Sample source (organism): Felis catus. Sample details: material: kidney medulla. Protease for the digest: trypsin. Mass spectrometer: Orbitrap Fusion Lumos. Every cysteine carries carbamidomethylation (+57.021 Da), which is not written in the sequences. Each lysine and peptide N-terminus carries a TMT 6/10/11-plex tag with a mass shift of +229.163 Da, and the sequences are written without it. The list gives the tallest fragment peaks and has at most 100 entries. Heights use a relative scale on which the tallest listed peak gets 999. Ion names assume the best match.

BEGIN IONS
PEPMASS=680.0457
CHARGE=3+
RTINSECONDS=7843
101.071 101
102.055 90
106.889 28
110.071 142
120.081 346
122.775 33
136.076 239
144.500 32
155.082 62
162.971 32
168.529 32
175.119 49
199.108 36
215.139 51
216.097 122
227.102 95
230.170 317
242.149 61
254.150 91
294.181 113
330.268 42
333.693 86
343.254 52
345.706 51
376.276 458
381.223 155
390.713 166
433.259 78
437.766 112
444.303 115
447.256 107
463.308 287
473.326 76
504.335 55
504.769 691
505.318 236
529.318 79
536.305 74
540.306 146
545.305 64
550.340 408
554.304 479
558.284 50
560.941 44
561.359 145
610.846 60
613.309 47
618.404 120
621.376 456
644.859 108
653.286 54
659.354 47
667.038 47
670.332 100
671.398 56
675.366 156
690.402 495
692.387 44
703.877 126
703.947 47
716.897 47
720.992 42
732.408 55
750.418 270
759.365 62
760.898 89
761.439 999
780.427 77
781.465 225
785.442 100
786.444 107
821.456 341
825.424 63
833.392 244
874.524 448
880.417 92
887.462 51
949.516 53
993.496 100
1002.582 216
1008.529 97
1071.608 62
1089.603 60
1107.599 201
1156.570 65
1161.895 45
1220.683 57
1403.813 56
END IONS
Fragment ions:
mz,ion
101.071,Imm-Q
102.055,Imm-E
120.081,Imm-F
216.097,internal-QS
230.170,tag ion
242.149,internal-LQ
376.276,y1
463.308,y2
550.340,y3
561.359,b3
621.376,y4
690.402,b4
732.408,y5-18
750.418,y5
761.439,b5
821.456,y6
874.524,b6
949.516,y7
1002.582,b7
1071.608,b8-18
Match: AFLEALQSQAEASSK
Estimated probability: 99%
Formula: C84[13C]8H150N20[15N]2O29; Calculated monoisotopic mass: 2037.1148 Da; Source protein: Histidine kinase/HSP90-like ATPase domain-containing protein (TRAP1, A0ABI7WSF0); Residues: 196-210; Observed mass: 2037.115 Da; Order not fixed by the main ion series: A1-L3